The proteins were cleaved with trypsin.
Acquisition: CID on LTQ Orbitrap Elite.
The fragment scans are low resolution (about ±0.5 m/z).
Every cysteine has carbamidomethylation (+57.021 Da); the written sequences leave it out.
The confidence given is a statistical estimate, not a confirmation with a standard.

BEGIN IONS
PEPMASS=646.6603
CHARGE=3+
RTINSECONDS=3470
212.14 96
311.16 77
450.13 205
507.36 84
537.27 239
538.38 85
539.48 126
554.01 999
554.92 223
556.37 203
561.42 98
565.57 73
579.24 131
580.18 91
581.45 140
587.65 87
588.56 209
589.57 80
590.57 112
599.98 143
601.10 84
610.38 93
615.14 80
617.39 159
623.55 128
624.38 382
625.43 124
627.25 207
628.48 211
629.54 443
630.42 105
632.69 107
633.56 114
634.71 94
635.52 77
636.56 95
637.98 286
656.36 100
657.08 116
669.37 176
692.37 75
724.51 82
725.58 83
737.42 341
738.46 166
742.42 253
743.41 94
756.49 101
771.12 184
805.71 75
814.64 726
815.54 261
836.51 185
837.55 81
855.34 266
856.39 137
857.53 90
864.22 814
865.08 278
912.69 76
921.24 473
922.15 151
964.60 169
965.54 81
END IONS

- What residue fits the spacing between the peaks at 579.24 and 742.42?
  The step is 163.18; tyrosine (Y) has residue mass 163.06 and matches it.

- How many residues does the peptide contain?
  The peptide is 17 residues long.

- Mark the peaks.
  {"579.24": "y5", "742.42": "y6 +Y", "855.34": "y7 +L", "556.37": "y9++ +QK", "599.98": "y10++ +S", "656.36": "y11++ +L", "771.12": "y13++ +ND", "814.64": "y14++ +S", "864.22": "y15++ +V", "921.24": "y16++ +N", "212.14": "b2 +PN", "311.16": "b3 +V", "627.25": "b6 +SND", "743.41": "y6 iso1", "856.39": "y7 iso1"}

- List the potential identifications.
  PNVSNDLSQKLYATMEK
Certainty: 0.99
Competing matches: none

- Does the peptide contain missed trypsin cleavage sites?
  The count is 1, after K10.

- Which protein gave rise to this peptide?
  Histone acetyltransferase p300 (EP300, Q09472), residues 1574 to 1590; number of other genes with the same peptide: 1.

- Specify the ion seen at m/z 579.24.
  That peak, m/z 579.24, is y5: the last 5 residues (ATMEK), charge 1+.